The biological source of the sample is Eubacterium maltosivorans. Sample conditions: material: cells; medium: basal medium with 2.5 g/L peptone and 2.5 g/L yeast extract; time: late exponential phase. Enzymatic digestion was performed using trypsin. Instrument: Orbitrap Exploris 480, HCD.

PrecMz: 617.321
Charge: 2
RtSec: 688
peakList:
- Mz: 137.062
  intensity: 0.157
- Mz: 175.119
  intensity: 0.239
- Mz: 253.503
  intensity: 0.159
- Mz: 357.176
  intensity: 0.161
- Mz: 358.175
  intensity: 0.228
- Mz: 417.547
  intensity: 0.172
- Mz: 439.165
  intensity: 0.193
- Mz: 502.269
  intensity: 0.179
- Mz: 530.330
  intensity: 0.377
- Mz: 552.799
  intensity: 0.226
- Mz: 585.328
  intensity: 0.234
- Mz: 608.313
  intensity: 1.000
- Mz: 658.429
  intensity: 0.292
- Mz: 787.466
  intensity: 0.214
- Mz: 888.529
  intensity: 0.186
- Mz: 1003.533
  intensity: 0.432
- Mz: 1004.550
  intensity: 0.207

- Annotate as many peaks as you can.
  608.313	precursor-H2O++
1003.533	y8
530.330	y4
658.429	y5
175.119	y1
552.799	y9++
787.466	y6
888.529	y7
502.269	y8++

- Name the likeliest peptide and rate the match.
  ETDTEKLIER 99%

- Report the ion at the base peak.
  m/z 608.313 is labelled precursor-H2O++, which refers to the whole peptide after loss of water.

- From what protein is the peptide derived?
  Hydroxyacid dehydrogenase (CPZ25_000235, A0A4P9C3H0), residues 37 to 46.

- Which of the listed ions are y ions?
  y1, y4, y5, y6, y7, y8 and y9.

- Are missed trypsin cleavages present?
  Yes, 1: after K6.